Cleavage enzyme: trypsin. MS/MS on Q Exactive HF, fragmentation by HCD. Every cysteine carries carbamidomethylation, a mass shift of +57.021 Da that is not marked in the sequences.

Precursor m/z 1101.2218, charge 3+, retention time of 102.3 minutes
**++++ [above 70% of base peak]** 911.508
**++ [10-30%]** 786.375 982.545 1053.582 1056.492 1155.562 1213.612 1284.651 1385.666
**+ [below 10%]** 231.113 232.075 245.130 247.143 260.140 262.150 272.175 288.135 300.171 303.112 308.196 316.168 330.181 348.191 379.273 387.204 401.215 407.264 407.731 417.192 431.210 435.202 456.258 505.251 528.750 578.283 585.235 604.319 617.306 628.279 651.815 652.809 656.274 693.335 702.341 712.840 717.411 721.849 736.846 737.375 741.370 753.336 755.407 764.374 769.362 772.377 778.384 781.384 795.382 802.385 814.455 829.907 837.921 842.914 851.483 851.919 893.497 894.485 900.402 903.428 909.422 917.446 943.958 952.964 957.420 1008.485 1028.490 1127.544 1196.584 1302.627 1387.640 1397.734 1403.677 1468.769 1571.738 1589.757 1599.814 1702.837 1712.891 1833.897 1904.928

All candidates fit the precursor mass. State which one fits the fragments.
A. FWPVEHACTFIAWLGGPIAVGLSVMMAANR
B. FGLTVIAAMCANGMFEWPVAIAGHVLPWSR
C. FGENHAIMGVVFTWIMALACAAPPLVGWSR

C

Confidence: very strong
Assignments: 911.508 y8, 1213.612 y11, 982.545 y9, 1284.651 y12, 1053.582 y10, 1056.492 b10, 786.375 b14-H2O 2+, 1155.562 b11, 1385.666 b13-H2O, 505.251 y4, 456.258 y8 2+, 693.335 b13-H2O 2+, 894.485 y8-NH3, 1397.734 y13, 769.362 b7, 1403.677 b13, 702.341 b13 2+, 814.455 y7, 1302.627 b12, 1468.769 y14, 900.402 b8, 1599.814 y15, 851.919 b15 2+, 604.319 y5, 795.382 b14 2+, 288.135 internal TW, 656.274 b6, 578.283 b11 2+, 407.264 internal PPLV, 957.420 b9, 330.181 internal VFT-H2O, 262.150 y2, 303.112 internal ACA, 1589.757 b14, 893.497 y8-H2O, 316.168 internal AIM, 1702.837 b15, 528.750 b10 2+, 1028.490 a10, 1571.738 b14-H2O, 308.196 internal PPL, 272.175 internal WI-CO, 917.446 b16 2+, 387.204 internal MGVV, 300.171 internal WI, 651.815 b12 2+, 842.914 b15-H2O 2+, 585.235 b5, 417.192 internal FTW-H2O, 407.731 y7 2+, 401.215 internal TWI, 260.140 internal TW-CO, 952.964 b17 2+, 1712.891 y16, 1196.584 y11-NH3, 245.130 internal IM, 741.370 a7, 1904.928 b17, 435.202 internal FTW, 348.191 internal VFT, 232.075 internal AC, 431.210 internal WIM, 943.958 b17-H2O 2+, 628.279 a6, 247.143 internal VF